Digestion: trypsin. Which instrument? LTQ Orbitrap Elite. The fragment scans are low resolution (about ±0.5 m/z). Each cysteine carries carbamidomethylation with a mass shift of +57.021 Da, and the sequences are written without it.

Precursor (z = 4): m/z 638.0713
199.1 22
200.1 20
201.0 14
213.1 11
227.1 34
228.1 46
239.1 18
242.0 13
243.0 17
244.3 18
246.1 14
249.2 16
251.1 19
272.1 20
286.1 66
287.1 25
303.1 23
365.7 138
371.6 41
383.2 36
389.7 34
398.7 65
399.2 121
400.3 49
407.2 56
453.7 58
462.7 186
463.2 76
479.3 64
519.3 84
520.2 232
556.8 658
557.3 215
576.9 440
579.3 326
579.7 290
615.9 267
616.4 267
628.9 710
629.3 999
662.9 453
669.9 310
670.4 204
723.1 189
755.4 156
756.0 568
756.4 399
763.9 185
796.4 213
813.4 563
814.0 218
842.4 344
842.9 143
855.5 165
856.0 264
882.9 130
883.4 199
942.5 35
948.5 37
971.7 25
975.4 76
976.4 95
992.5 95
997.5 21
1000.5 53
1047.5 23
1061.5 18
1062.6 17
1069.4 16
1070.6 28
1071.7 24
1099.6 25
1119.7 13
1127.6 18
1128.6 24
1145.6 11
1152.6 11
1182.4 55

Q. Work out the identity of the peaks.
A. 383.2 b4, 398.7 b7++, 462.7 b8++, 520.2 b9++, 556.8 y9++, 662.9 y11++, 669.9 b12++, 723.1 y18+++, 756.0 y13++, 796.4 b7, 813.4 y14++, 997.5 y8-H2O

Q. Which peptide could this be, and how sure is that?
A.
  SGTHYLHQDGELVPVHRTEFAR [0.99]

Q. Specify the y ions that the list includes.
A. y9, y11, y13, y14 and y18.

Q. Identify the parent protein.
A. Hrp-dependent type III effector protein (BAE27_14070, A0A1E7YJK0), residues 131 to 152.

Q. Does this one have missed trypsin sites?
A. 1, namely after R17.

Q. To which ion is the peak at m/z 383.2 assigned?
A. The ion observed at m/z 383.2 is b4. It represents the first 4 residues (SGTH), charge 1+.